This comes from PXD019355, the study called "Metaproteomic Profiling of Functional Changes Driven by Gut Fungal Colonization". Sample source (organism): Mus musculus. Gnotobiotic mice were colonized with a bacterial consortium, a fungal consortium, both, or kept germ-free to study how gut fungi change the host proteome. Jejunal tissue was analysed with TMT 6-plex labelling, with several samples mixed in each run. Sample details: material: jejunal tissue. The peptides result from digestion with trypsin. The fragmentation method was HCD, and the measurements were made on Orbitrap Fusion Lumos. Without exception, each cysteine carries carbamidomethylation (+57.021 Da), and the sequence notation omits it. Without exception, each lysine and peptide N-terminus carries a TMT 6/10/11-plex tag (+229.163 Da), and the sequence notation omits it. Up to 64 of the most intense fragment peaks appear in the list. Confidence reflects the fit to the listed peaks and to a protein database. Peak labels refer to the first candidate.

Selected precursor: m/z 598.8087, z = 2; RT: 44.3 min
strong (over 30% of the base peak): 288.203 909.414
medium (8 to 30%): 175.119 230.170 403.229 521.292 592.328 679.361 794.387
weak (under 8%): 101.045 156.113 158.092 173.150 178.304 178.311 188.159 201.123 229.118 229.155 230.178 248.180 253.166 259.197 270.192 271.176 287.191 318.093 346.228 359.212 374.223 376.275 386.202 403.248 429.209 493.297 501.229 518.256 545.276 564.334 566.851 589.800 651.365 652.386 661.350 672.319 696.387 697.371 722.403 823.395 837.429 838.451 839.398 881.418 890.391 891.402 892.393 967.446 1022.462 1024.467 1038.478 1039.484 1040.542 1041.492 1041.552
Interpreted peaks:
175.119,y1 +R
288.203,y2 +I
403.229,y3 +D
518.256,y4 +N[+0.9840]
823.395,y7 +FAS
287.191,b1 +G
374.223,b2 +S
521.292,b3 +F
592.328,b4 +A
679.361,b5 +S
794.387,b6 +N[+0.9840]
909.414,b7 +D
158.092,y1-NH3
270.192,y2-H2O
271.176,y2-NH3
386.202,y3-NH3
501.229,y4-NH3
661.350,b5-H2O
891.402,b7-H2O
892.393,b7-NH3
259.197,a1
346.228,a2
493.297,a3
564.334,a4
651.365,a5
881.418,a7
589.800,precursor-H2O 2+
201.123,int(DI-CO)
229.118,int(DI)
318.093,int(SN[+0.9840]D)
230.170,cleaved tag
Sequence: GSFASN[+0.9840]DIR (prob. 99%)
Chemical formula: C48[13C]4H82N13[15N]O18
Monoisotopic mass: 1195.6036 Da
Explained intensity: 82%
Backbone bonds with an ion: 8 of 8
Species: Mus musculus
Order not fixed by the main ion series: none